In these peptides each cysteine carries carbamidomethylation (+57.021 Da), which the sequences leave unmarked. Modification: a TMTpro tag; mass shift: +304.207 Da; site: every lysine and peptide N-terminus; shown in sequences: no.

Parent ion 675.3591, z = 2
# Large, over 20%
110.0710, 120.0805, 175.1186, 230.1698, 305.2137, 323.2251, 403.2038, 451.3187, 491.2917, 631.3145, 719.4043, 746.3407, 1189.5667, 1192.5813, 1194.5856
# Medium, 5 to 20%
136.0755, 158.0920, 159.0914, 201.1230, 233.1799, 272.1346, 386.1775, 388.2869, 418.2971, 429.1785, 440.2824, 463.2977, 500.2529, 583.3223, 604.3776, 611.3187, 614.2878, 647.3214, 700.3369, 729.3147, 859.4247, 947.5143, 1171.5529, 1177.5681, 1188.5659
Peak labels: y1 175.1186 | y3 403.2038 | y5 631.3145 | y6 746.3407 | y7 859.4247 | b1 491.2917 | b2 604.3776 | b3 719.4043 | b5 947.5143 | y1-NH3 158.0920 | y2-NH3 272.1346 | y3-NH3 386.1775 | y5-NH3 614.2878 | y6-NH3 729.3147 | a1 463.2977 | W immonium 159.0914 | tag ion 305.2137
What it could be:
1. WIN(deam)LDNNR (confidence 99%)
Modifications: deamidation on N3; Intensity explained: 54%; Backbone bonds with an ion: 5 of 7; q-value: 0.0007; From protein: Prolargin (PRELP, P51888); Location: 130-137; Stretches of unproven order: L4-D5

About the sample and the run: Source organism: Homo sapiens. Protease for the digest: trypsin. The spectra come from Orbitrap Exploris 480, and fragmentation was by HCD.